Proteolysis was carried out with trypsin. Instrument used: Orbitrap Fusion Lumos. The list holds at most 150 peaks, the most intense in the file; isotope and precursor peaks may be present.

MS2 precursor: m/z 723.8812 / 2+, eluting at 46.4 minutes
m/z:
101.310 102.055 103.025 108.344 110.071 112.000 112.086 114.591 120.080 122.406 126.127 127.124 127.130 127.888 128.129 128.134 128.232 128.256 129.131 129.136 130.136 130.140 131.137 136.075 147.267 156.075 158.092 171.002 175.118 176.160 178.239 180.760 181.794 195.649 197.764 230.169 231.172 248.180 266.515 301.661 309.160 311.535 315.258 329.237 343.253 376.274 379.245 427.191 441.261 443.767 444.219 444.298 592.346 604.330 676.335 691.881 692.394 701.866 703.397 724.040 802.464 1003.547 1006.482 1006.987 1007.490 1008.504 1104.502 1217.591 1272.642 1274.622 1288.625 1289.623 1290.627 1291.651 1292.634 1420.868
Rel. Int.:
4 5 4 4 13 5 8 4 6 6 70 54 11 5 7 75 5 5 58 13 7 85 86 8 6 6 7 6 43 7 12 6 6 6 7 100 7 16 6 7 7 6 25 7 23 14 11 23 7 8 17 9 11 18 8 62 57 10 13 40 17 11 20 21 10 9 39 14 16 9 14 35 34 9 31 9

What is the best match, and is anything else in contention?
1) [TMT6plex]-ITC[Carbamidomethyl]VVSNPGDR	99%

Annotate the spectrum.
mz,ion
175.118,y1+
444.219,y4+
1104.502,y10+
343.253,b1+
444.298,b2+
604.330,b3+
703.397,b4+
802.464,b5+
1003.547,b7+
1272.642,b10+
158.092,y1-NH3+
427.191,y4-NH3+
315.258,a1+
112.086,R-NH3 immonium
230.169,intact tag
126.127,reporter
127.124,reporter
127.130,reporter
128.129,reporter
128.134,reporter
129.131,reporter
129.136,reporter
130.136,reporter
130.140,reporter
131.137,reporter
231.172,intact tag iso1

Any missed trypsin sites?
It has none.

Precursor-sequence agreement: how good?
m/z calculated: 723.8823. Resulting error: -1.5 ppm.

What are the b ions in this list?
b1, b2, b3, b4, b5, b7 and b10.